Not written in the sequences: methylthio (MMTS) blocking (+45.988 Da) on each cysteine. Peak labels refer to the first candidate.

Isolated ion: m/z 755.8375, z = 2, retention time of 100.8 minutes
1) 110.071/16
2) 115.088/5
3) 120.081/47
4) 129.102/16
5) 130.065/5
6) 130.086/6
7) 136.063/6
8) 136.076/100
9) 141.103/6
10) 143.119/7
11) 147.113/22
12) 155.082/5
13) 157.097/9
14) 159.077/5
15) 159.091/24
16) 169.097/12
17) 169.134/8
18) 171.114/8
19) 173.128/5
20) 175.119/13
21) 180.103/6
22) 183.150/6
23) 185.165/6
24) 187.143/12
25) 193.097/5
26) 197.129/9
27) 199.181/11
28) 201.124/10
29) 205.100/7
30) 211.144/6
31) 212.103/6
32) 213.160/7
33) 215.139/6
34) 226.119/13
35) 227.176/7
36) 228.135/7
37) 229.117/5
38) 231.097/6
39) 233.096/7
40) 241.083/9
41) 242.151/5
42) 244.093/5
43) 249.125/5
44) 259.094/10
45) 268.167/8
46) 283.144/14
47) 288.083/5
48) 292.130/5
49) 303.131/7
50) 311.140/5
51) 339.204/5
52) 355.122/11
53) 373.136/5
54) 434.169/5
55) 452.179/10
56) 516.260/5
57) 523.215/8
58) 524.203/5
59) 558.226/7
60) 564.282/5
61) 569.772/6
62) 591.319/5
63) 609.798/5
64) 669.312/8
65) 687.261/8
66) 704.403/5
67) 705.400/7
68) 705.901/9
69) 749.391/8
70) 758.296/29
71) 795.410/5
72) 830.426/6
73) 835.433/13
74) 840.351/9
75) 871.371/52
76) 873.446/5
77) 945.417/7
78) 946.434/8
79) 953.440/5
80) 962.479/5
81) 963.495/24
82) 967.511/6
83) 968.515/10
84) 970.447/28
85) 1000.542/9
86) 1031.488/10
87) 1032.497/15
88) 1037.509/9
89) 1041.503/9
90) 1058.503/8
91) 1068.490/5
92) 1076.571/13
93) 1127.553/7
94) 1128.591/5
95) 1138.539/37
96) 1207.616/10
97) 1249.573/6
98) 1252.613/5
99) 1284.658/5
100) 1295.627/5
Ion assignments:
175.12 y_1 +R
558.23 y_4 +SCF
687.26 y_5 +E
758.30 y_6 +A
871.37 y_7 +L
970.45 y_8 +V
1138.54 y_10 +PA
569.77 y_10++
259.09 b_2 +EE
373.14 b_3 +N
241.08 b_2-H2O
355.12 b_3-H2O
452.18 b_4-H2O
523.22 b_5-H2O
524.20 b_5-NH3
231.10 a_2
268.17 internal PAV
120.08 immonium F
Leading candidate: EENPAVLAESCFR - confident, 99%
Mods: only the fixed ones | Molecular formula: C63H99N17O22S2 | Matched intensity: 29% | Cleavages seen: 8 of 12 | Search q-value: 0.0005 | Protein: EFR3 homolog A (Efr3a, A0ABK0LXL3) | Taxon: Rattus norvegicus | Measured neutral mass: 1509.660 Da

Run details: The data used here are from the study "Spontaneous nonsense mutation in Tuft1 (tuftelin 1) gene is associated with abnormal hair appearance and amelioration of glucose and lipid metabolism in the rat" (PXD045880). Source organism: Rattus norvegicus. Recorded for this sample: strain: BXH6 recombinant inbred; material: liver; genotype: Tuft1 nonsense mutant. The peptides come from proteins digested with trypsin. Instrument: Orbitrap Exploris 480, HCD.